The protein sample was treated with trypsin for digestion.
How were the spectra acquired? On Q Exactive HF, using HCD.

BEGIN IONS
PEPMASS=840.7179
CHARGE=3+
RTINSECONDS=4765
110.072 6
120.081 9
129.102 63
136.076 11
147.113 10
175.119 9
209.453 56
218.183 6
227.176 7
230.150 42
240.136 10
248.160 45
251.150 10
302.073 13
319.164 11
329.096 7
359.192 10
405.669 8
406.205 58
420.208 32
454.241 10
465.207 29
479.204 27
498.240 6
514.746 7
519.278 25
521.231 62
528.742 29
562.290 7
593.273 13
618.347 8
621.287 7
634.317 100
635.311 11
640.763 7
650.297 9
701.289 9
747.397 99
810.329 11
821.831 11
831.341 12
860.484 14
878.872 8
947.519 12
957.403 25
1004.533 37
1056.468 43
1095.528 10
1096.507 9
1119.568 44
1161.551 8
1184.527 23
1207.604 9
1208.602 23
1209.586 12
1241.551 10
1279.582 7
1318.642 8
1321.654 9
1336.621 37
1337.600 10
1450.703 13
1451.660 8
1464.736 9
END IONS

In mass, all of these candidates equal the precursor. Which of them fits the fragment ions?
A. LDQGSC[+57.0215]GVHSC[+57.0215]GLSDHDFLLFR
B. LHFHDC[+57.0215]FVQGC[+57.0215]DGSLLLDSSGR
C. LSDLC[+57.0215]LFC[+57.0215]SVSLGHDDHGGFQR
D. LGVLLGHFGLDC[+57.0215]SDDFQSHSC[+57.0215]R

Answer: B, LHFHDC[+57.0215]FVQGC[+57.0215]DGSLLLDSSGR.

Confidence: secure
Assignments: imm. H = 110.072, imm. F = 120.081, y1 = 175.119, internal LL = 227.176, b2 = 251.150, b6++ = 405.669, y4 = 406.205, b7++ = 479.204, y5 = 521.231, b8++ = 528.742, b10++ = 621.287, y6 = 634.317, b5 = 650.297, b11++ = 701.289, y7 = 747.397, b6 = 810.329, b14-H2O++ = 821.831, y8 = 860.484, b15-NH3++ = 878.872, y9 = 947.519, b7 = 957.403, y10 = 1004.533, b8 = 1056.468, y11 = 1119.568, b9 = 1184.527, b10 = 1241.551, y12 = 1279.582, y13 = 1336.621